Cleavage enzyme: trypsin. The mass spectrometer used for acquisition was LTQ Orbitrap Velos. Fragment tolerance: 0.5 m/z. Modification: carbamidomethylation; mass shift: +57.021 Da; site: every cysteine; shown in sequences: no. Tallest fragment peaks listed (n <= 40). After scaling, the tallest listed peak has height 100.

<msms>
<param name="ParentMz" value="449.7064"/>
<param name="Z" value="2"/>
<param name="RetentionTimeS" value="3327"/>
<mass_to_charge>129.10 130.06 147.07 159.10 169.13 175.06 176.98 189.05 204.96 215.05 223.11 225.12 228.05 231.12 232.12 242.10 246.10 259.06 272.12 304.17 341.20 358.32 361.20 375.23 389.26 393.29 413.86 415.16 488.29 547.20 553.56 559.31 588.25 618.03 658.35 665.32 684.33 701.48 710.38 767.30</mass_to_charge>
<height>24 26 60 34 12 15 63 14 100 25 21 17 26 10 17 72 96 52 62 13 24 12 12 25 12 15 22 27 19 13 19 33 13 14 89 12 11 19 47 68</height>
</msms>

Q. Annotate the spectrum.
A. 147.07 y1; 710.38 y6; 767.30 y7; 189.05 b2; 246.10 b3; 361.20 b4; 129.10 y1-H2O; 130.06 y1-NH3; 242.10 y2-H2O; 228.05 b3-H2O

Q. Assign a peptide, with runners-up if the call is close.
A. MGGDDYLK (confident, 99%)

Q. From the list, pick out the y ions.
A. y1, y6 and y7.